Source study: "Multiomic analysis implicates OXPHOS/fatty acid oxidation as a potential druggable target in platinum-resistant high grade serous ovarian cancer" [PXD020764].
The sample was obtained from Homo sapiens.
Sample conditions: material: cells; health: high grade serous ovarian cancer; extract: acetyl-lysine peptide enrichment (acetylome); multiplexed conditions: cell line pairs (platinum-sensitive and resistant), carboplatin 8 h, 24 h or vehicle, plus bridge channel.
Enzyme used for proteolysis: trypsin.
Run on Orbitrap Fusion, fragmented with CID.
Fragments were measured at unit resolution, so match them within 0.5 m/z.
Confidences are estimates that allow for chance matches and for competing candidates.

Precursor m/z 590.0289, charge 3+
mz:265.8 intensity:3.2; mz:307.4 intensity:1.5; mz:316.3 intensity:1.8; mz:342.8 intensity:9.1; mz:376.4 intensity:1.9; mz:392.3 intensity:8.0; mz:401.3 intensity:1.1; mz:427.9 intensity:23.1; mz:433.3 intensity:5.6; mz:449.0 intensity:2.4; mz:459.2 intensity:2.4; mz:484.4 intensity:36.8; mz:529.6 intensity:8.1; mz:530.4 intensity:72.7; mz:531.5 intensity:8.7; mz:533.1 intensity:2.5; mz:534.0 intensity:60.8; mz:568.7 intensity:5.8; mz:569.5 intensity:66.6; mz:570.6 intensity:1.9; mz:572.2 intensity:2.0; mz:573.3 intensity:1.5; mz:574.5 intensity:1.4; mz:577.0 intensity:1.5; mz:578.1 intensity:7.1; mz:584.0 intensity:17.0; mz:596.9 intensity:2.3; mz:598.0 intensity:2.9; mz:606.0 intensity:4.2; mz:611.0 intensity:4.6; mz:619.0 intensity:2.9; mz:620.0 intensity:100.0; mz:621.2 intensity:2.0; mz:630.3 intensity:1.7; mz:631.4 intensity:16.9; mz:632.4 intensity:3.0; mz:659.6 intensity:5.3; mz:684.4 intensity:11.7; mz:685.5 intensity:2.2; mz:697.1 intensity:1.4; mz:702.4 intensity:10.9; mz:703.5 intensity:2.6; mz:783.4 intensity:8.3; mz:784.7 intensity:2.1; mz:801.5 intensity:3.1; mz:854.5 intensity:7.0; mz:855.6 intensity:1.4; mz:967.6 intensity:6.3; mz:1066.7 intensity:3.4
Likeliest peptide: [TMT6plex]-GATPGK[Acetyl]ALVATPGK[TMT6plex], 0.99
Error: -0.6 ppm
Backbone bonds with an ion: 8 of 13
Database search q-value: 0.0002
Source protein: Nucleolin (NCL, P19338)
Taxon: Homo sapiens
Stretches of unproven order: G1-T3, P4-K6, G13-K14
Identified fragments:
ion	m/z
y2 +GK[TMT6plex]	433.3
y3 +P	530.4
y3^2	265.8
y4 +T	631.4
y5 +A	702.4
y6 +V	801.5
b3 +[TMT6plex]-GAT	459.2
b6 +PGK[Acetyl]	783.4
b6^2	392.3
b7 +A	854.5
b7^2	427.9
b8 +L	967.6
b8^2	484.4
b9 +V	1066.7
b9^2	534.0
b10^2 +A	569.5
b11^2 +T	620.0
y5-H2O	684.4
y7-H2O^2	449.0
y10-H2O^2	598.0
b11-H2O^2	611.0
b12-H2O^2	659.6
precursor-H2O^3	584.0
y3 M+1	531.5
y4 M+1	632.4
y5 M+1	703.5
b7 M+1	855.6